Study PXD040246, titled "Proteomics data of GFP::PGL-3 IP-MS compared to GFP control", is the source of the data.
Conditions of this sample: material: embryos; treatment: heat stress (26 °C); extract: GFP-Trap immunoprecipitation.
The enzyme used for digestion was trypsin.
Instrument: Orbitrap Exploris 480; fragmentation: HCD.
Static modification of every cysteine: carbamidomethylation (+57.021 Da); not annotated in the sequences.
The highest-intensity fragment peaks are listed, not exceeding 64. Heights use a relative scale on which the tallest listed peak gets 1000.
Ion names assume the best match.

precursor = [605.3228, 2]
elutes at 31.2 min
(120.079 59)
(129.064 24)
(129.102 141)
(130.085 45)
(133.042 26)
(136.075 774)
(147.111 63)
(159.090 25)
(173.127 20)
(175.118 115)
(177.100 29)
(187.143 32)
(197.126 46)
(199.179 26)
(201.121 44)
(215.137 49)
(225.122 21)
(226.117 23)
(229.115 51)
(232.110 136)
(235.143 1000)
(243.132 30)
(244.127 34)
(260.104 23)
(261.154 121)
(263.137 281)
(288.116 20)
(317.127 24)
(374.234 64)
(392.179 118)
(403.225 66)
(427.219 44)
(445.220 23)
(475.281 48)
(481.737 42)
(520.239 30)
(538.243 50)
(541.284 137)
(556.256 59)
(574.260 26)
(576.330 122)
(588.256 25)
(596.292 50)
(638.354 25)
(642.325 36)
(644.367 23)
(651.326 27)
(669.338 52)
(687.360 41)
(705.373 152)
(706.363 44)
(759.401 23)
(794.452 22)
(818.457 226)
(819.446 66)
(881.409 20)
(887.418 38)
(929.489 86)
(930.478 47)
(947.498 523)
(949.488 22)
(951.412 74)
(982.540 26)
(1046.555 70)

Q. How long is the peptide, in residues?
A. Its length is 10 residues.

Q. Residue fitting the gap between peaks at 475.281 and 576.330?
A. Taking the difference yields 101.049, in agreement with threonine (T), residue mass 101.048.

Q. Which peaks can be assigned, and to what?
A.
y1-H2O: 129.102
y1-NH3: 130.085
imm Y: 136.075
y1: 147.111
int. TI-CO: 187.143
int. TI-H2O: 197.126
int. VE-CO: 201.121
int. TI: 215.137
int. EL-H2O: 225.122
int. VE: 229.115
a2: 235.143
int. EL: 243.132
y2-NH3: 244.127
y2: 261.154
b2: 263.137
y3: 374.234
b3: 392.179
y4: 475.281
y5: 576.330
y6-H2O: 687.360
y6: 705.373
y7: 818.457
y8-H2O: 929.489
y8-NH3: 930.478
y8: 947.498
b8: 949.488

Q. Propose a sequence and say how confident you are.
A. YVELETTINK (confident, 99%)

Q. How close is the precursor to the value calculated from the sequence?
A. A theoretical m/z of 605.3217 puts the error at +1.8 ppm.

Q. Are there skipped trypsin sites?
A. None present.